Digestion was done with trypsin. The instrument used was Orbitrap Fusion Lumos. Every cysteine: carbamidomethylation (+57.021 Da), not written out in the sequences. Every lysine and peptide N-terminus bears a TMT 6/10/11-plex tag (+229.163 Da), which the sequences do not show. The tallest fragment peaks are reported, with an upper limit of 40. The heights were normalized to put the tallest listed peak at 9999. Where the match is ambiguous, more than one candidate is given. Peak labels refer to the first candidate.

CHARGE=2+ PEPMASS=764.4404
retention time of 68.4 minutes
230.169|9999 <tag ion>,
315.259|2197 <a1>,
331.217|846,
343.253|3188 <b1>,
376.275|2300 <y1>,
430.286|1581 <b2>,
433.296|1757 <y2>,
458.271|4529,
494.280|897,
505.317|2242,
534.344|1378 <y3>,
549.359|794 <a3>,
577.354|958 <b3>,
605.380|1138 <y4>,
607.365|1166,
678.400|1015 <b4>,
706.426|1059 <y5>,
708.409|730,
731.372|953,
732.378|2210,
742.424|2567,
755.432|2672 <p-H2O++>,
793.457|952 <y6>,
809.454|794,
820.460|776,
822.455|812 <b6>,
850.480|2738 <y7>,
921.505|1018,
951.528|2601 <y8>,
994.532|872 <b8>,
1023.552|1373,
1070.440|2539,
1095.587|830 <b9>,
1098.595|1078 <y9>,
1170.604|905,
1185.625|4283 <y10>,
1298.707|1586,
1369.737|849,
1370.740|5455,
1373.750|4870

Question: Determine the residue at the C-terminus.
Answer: K, lysine.

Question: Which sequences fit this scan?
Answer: ISFTGSTATGK
Probability correct: 99%

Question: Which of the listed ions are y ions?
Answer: y1, y2, y3, y4, y5, y6, y7, y8, y9 and y10.

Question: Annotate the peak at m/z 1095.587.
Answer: Assignment for m/z 1095.587: b9, i.e. the first 9 residues (ISFTGSTAT), charge 1+.

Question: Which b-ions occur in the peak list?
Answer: b1, b2, b3, b4, b6, b8 and b9.